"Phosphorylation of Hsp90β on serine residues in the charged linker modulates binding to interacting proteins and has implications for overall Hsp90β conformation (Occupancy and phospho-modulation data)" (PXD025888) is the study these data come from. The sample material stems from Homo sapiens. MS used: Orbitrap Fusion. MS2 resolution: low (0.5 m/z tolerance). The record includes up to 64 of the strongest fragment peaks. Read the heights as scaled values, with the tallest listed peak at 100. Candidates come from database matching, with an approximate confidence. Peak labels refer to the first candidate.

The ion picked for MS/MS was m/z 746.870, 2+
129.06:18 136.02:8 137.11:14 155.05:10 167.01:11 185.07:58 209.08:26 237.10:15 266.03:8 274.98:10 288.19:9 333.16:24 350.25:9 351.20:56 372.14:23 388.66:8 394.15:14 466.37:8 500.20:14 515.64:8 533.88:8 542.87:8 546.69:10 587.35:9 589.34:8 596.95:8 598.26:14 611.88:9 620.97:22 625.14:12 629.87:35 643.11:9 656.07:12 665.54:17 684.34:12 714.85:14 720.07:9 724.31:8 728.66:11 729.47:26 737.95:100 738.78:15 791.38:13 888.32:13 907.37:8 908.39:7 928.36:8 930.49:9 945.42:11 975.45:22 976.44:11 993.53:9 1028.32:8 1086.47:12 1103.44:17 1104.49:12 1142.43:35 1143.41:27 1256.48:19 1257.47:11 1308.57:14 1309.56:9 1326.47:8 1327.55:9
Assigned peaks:
167.01,y1-H2O
185.07,y1
333.16,y2-H2O
351.20,y2
372.14,b3
466.37,y3
500.20,b4
587.35,b5
629.87,y10++
665.54,y11++
684.34,y5-H2O
737.95,precursor-H2O++
791.38,b7
928.36,b8
975.45,y8-H2O
993.53,y8
1142.43,b10
1143.41,b10 isotope
1308.57,b11
1309.56,b11 isotope
Peptide: YAHQSGFHVDR(+10)R(+10), very strong
Mods: a heavy SILAC label on R11 and a heavy SILAC label on R12
Molecular formula: C52[13C]12H93N15[15N]8O18
Intensity explained: 49%
Backbone bonds with an ion: 10 of 11
Species: Homo sapiens
Measured neutral mass: 1491.725 Da
Order taken from the database: G6-F7